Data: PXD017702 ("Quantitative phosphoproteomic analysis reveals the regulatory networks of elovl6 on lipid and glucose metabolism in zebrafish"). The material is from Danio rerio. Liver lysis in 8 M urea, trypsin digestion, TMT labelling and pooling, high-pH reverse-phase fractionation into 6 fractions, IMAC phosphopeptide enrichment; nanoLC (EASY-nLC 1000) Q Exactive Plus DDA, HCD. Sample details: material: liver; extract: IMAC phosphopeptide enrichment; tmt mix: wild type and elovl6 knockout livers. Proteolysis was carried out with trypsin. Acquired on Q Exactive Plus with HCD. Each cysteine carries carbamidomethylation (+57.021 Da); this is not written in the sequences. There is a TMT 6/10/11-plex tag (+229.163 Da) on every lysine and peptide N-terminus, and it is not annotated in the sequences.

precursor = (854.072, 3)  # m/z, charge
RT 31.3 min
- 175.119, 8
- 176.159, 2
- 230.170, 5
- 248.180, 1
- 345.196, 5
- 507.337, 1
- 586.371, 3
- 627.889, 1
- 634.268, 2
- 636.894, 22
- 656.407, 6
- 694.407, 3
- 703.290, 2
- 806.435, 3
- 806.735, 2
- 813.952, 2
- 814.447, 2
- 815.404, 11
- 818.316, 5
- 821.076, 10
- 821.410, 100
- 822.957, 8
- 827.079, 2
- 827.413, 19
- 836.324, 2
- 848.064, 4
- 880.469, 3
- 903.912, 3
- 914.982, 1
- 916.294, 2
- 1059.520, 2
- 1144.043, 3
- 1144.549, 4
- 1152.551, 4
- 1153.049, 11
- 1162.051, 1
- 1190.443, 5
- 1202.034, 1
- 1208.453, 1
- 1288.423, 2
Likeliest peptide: DCES[Phospho]DQEDTGTKPASLLR [almost certain, 99%]
Formula: C96[13C]8H173N26[15N]2O42PS
Protein match: Death-associated protein kinase 2 (si:dkey-240h12.4, A0A8M9PBF2)
Residues: 337-354
Taxon: Danio rerio
Measured neutral mass: 2559.194 Da
Assigned peaks:
* 175.119 = y1
* 656.407 = y6
* 507.337 = y7(2+)
* 586.371 = y9(2+)
* 636.894 = y10(2+)
* 694.407 = y11(2+)
* 822.957 = y13(2+)
* 880.469 = y14(2+)
* 345.196 = b1
* 634.268 = b3
* 916.294 = b5
* 1288.423 = b8
* 627.889 = y10-H2O(2+)
* 813.952 = y13-H2O(2+)
* 814.447 = y13-NH3(2+)
* 914.982 = y15-H3PO4(2+)
* 1059.520 = y17-H3PO4(2+)
* 703.290 = b4-H3PO4
* 818.316 = b5-H3PO4
* 1190.443 = b8-H3PO4
* 903.912 = b12-H3PO4(2+)
* 1144.549 = b17-H3PO4(2+)
* 821.410 = precursor-H3PO4(3+)
* 848.064 = precursor-H2O(3+)
* 230.170 = whole tag